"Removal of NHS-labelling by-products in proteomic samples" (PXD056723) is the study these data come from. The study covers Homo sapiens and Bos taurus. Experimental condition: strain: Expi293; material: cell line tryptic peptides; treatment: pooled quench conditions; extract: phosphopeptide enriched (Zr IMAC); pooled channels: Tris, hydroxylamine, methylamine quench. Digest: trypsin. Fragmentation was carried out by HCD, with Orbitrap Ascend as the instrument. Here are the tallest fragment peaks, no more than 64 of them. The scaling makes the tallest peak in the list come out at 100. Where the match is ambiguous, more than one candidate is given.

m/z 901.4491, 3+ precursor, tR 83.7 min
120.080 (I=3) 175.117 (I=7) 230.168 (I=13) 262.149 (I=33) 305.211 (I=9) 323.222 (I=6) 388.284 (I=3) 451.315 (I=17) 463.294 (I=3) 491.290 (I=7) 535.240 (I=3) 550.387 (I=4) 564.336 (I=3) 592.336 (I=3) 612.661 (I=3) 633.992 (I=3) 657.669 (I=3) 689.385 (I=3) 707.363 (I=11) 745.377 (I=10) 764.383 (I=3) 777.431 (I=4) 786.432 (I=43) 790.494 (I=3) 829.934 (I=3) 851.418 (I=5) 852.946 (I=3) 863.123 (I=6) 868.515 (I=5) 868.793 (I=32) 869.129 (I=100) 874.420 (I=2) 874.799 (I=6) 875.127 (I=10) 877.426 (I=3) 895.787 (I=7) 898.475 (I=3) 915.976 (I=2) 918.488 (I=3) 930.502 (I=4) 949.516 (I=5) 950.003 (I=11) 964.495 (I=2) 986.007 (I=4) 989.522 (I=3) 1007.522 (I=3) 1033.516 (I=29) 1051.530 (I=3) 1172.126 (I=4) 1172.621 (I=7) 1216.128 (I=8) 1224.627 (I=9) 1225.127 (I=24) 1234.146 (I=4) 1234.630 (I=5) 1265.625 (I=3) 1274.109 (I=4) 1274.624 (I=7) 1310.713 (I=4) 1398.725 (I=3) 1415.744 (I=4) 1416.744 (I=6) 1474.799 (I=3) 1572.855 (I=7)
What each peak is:
* 175.12 = y1
* 262.15 = y2
* 535.24 = y5
* 745.38 = y7
* 874.42 = y8
* 689.39 = y10^2
* 1474.80 = y11
* 786.43 = y12^2
* 491.29 = b1
* 592.34 = b2
* 707.36 = b3
* 764.38 = b4
* 851.42 = b5
* 964.50 = b6
* 777.43 = y12-18^2
* 949.52 = y16-98^2
* 1033.52 = b7-98
* 930.50 = b12-98^2
* 1172.13 = b17-98^2
* 463.29 = a1
* 564.34 = a2
* 868.79 = parent-98^3
* 305.21 = whole tag
* 1172.62 = b17-98^2 13C
First choice: [+304.2071]-WTDGSLS[+79.9663]PPAK[+304.2071]EPLASDSR (confidence 0.99)
Modifications: a TMTpro tag on the N-terminus, phosphorylation on S7 and a TMTpro tag on K11
Calculated monoisotopic mass: 2701.3610 Da
Bond coverage: 14 of 18
Species: Homo sapiens
Neutral mass: 2701.325 Da
Order taken from the database: A10-K11, P13-L14, A15-D17